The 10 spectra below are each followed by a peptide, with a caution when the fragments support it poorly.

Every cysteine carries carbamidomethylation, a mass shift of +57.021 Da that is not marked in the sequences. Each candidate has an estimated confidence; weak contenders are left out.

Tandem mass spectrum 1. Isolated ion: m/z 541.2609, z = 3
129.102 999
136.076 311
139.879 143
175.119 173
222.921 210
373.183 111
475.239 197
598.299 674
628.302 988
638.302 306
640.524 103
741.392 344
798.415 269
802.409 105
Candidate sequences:
1) LRDNELNEYYHR, 90%
Fragment annotation:
175.119  y1
475.239  y3
638.302  y4
628.302  b5
741.392  b6
136.076  immonium Y

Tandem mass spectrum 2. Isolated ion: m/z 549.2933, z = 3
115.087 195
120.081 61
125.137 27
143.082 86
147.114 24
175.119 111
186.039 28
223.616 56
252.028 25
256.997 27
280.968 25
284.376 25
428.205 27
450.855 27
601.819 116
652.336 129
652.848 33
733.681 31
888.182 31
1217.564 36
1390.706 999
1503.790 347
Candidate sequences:
1) AAISTFEQERAPAVR, 90%
Fragment annotation:
175.119  y1
601.819  y10 2+
652.336  y11 2+
1390.706  y12
1503.790  y13
143.082  b2
115.087  a2
120.081  immonium F

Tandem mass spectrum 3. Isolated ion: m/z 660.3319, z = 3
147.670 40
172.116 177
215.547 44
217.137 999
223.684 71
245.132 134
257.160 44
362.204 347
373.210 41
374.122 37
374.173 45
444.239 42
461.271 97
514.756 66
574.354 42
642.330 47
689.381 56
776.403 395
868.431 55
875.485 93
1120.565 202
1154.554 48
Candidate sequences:
1) MLEDELKNMVSDIVSQK, 99%
Fragment annotation:
362.204  y3
461.271  y4
574.354  y5
689.381  y6
875.485  y8
1120.565  y10
245.132  b2
374.173  b3
257.160  y2-H2O
217.137  a2
374.122  EDE internal

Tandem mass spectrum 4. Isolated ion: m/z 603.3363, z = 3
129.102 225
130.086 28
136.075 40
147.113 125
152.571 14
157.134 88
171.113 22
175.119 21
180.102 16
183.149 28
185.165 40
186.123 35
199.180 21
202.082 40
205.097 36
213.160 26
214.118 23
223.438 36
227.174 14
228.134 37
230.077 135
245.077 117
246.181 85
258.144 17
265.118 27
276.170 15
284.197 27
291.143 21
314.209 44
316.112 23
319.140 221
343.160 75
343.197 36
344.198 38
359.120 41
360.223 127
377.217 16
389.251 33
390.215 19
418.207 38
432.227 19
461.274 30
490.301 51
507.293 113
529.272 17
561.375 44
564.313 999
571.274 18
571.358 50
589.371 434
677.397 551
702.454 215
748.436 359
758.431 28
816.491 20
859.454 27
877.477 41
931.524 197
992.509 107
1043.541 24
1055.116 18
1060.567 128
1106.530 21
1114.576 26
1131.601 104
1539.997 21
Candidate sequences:
1) KFTIVINDEALGFNVK, 99%
Fragment annotation:
147.113  y1
246.181  y2
360.223  y3
507.293  y4
564.313  y5
677.397  y6
748.436  y7
877.477  y8
992.509  y9
276.170  b2
377.217  b3
490.301  b4
589.371  b5
702.454  b6
816.491  b7
931.524  b8
1060.567  b9
1131.601  b10
129.102  y1-H2O
130.086  y1-NH3
343.197  y3-NH3
571.358  b5-H2O
1043.541  b9-NH3
1114.576  b10-NH3
561.375  a5
171.113  LG internal
185.165  IV-CO internal
186.123  NV-CO internal
202.082  ND-CO internal
205.097  GF internal
213.160  IV internal
214.118  NV internal
228.134  IN internal
230.077  ND internal
245.077  DE internal
314.209  TIV internal
316.112  DEA internal
319.140  GFN internal
343.160  IND internal
359.120  NDE internal
418.207  GFNV internal
461.274  FTIV internal

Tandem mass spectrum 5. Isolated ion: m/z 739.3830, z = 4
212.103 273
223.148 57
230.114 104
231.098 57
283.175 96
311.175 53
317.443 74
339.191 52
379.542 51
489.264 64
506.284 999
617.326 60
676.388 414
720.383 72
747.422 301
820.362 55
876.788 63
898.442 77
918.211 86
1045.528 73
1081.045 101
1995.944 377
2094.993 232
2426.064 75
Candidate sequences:
1) IVRDGEVEFESGEKAAYDVLAGIPPHR, 60%
Fragment annotation:
506.284  y4
676.388  y6
747.422  y7
1045.528  b9
1995.944  b18
2094.993  b19

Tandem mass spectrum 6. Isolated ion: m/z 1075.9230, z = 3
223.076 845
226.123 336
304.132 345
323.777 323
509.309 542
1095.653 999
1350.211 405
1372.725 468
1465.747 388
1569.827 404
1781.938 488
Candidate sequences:
1) VIVGLEDLSYNKIIVDTEETTGTLLYKAK, 60%
Fragment annotation:
509.309  y4
1095.653  y10
1569.827  y14
1781.938  y16
1372.725  y24 2+
1350.211  b25-H2O 2+

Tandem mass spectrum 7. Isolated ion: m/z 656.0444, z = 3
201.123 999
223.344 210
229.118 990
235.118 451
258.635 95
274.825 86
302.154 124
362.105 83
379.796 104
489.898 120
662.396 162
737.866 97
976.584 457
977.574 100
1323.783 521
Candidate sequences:
1) VELGMIPHILDTIIFVR, 60%
Fragment annotation:
976.584  y8
1323.783  y11
662.396  y11 2+
229.118  b2
201.123  a2
235.118  PH internal
302.154  LGM internal

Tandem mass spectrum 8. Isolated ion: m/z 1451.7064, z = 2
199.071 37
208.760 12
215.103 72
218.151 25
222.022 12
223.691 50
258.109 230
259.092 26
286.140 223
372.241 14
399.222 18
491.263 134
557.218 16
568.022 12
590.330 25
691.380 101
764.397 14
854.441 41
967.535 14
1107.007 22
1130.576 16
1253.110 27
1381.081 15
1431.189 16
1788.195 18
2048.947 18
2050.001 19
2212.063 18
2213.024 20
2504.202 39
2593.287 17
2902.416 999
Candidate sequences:
1) DVALPQESDDRVFNWYLYTVCLAK, 90%
Fragment annotation:
218.151  y2
491.263  y4
590.330  y5
691.380  y6
854.441  y7
967.535  y8
1130.576  y9
2504.202  y20
215.103  b2
286.140  b3
399.222  b4
2048.947  b17
2212.063  b18
2902.416  precursor
557.218  PQESD internal

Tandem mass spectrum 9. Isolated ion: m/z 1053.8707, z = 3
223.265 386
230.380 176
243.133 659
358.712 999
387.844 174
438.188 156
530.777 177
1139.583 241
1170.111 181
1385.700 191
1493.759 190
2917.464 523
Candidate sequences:
1) IEMTENSLIIEILERGEETGADSRGQLR, 60%
Fragment annotation:
358.712  y6 2+
530.777  y10 2+
2917.464  y26
243.133  b2

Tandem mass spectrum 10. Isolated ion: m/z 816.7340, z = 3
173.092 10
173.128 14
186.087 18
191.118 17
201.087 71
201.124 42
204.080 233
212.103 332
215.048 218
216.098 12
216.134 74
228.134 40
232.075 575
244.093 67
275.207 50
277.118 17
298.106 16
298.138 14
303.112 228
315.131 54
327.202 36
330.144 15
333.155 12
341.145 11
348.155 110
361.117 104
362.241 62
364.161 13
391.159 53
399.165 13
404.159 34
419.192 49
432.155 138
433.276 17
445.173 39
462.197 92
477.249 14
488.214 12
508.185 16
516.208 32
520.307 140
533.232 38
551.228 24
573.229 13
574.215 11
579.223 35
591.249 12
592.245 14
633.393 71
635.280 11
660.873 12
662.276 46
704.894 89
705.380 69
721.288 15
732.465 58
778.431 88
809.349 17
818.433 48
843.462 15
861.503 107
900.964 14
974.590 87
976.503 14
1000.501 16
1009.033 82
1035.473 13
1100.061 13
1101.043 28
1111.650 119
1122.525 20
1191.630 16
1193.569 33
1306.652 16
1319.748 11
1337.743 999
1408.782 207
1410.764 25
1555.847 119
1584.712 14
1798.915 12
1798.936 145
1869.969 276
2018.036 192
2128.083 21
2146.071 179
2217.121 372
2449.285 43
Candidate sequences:
1) ACAEFANEFAPEHLEVISASKK, 99%
Fragment annotation:
275.207  y2
362.241  y3
433.276  y4
520.307  y5
633.393  y6
732.465  y7
861.503  y8
974.590  y9
1111.650  y10
1337.743  y12
1408.782  y13
704.894  y13 2+
1555.847  y14
778.431  y14 2+
1798.936  y16
1869.969  y17
1009.033  y18 2+
2146.071  y19
2217.121  y20
232.075  b2
303.112  b3
432.155  b4
579.223  b5
1000.501  y18-NH3 2+
2128.083  y19-H2O
1100.061  y20-H2O 2+
1035.473  b19-NH3 2+
204.080  a2
404.159  a4
551.228  a5
173.092  AE-CO internal
173.128  IS-CO internal
186.087  AN internal
201.087  AE internal
201.124  IS internal
216.098  NE-CO internal
216.134  SK internal
244.093  NE internal
277.118  EF internal
298.138  APE internal
315.131  ANE internal
330.144  AEF-H2O internal
333.155  FAN internal
348.155  AEF internal
361.117  CAE internal
364.161  PEH internal
391.159  NEF internal
419.192  AEFA internal
462.197  EFAN internal
477.249  PEHL internal
508.185  CAEF internal

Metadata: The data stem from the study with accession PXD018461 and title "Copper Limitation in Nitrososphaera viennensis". The sample was sourced from Nitrososphaera viennensis EN76. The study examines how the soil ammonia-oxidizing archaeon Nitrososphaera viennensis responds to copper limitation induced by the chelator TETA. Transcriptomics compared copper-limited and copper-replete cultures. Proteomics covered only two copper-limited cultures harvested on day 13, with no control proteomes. Biomass filtered, bead-beating lysis, TRIzol protein extraction, methanol/acetone wash, in-solution Lys-C/trypsin digestion, desalting; 0.5 µg peptides on EASY-Spray C18, label-free DDA HCD on Q Exactive Plus. The enzyme used for digestion was trypsin. The mass spectrometer was Q Exactive Plus. Charge deconvolution was applied to those fragments whose charge was readable.